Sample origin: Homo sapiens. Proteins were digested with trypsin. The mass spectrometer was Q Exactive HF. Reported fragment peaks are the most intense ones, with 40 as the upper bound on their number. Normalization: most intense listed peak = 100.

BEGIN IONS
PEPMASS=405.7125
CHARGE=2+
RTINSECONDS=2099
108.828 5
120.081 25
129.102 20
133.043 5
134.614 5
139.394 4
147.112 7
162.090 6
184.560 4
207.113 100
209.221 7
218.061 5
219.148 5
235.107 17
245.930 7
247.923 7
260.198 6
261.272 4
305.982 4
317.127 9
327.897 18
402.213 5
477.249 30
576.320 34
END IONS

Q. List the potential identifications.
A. SFVGC[Carbamidomethyl]IK
Estimated probability: 0.90

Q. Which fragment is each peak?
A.
| m/z | ion |
|---|---|
| 120.081 | imm. F |
| 129.102 | y1-H2O |
| 133.043 | imm. C(cam) |
| 147.112 | y1 |
| 207.113 | a2 |
| 218.061 | GC[Carbamidomethyl] internal |
| 235.107 | b2 |
| 260.198 | y2 |
| 317.127 | VGC[Carbamidomethyl] internal |
| 402.213 | y3-H2O |
| 477.249 | y4 |
| 576.320 | y5 |